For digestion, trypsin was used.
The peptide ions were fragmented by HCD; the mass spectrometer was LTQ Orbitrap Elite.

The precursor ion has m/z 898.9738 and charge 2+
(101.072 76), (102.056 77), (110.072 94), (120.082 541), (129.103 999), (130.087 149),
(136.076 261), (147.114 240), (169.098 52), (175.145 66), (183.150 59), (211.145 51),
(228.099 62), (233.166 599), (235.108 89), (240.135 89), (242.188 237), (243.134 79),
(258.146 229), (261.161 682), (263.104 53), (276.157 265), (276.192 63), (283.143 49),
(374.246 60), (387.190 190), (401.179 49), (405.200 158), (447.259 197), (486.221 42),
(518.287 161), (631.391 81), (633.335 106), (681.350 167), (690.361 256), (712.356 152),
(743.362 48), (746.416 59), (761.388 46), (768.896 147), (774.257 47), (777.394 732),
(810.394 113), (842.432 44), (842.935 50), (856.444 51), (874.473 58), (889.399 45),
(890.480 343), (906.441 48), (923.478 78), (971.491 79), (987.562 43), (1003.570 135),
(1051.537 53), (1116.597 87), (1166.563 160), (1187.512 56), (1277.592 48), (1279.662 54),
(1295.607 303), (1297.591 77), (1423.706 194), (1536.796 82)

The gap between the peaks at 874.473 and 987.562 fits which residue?
For a gap of 113.089, the match is leucine or isoleucine (L/I), with residue mass 113.084.

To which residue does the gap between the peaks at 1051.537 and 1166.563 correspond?
Spacing 115.026 -> aspartate (D), residue mass 115.027.

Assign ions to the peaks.
y1 +K 147.114, y2 +E 276.157, y3 +E 405.200, y4 +L 518.287, y5 +Y 681.350, y6 +E 810.394, y7 +L 923.478, y8 +Q 1051.537, y9 +D 1166.563, y10 +E 1295.607, y11 +K 1423.706, y11++ 712.356, y12 +L 1536.796, y12++ 768.896, y13++ +F 842.432, b2 +LF 261.161, b3 +L 374.246, b5 +KE 631.391, b6 +D 746.416, b7 +Q 874.473, b8 +L 987.562, b9 +E 1116.597, b10 +Y 1279.662, y1-H2O 129.103, y1-NH3 130.087, y2-H2O 258.146, y3-H2O 387.190, y10-H2O 1277.592, a2 233.166, int. LK 242.188, int. LE 243.134, int. EDQL 486.221, immonium Q 101.072, immonium E 102.056, immonium F 120.082, immonium Y 136.076, y13++ isotope 842.935

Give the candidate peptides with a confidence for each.
  LFLKEDQLEYLEEK (0.99)